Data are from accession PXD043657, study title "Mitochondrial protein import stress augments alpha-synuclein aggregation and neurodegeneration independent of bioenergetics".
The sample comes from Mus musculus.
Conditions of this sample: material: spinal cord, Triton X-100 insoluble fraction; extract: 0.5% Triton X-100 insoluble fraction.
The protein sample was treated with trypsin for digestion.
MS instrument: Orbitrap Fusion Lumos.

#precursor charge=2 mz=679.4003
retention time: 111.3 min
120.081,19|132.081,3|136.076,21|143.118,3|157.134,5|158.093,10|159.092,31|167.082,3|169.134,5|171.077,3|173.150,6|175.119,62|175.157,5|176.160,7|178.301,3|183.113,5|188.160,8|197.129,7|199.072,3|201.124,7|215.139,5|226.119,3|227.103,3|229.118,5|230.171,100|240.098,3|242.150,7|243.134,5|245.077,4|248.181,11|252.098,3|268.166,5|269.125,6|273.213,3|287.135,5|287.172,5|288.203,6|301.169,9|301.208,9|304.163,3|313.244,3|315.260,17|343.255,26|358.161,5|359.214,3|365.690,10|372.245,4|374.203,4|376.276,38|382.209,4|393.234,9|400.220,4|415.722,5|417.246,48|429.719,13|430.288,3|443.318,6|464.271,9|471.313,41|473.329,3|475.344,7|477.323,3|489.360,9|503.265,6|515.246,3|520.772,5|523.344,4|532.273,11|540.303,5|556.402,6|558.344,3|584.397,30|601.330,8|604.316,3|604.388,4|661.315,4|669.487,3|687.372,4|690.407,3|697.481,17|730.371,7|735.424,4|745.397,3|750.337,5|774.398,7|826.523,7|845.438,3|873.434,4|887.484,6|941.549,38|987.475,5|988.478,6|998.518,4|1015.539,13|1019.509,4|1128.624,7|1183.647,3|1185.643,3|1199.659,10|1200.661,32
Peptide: [TMT6plex]-LQLLEDLER, very high
Molecular formula: C57[13C]4H105N14[15N]O19
Theoretical neutral mass: 1356.7816 Da
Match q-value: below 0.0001
Residues whose order the peaks leave open: none
Ions assigned: y1-17 158.093, y1 175.119, tag ion 230.171, y2-17 287.135, y2 304.163, a1 315.260, b1 343.255, int LED 358.161, y3-17 400.220, y3 417.246, a2 443.318, b2 471.313, y4-17 515.246, y4 532.273, a3 556.402, b3 584.397, y5 661.315, a4 669.487, b4 697.481, y6 774.398, b5 826.523, y7 887.484, b6 941.549, y8-17 998.518, y8 1015.539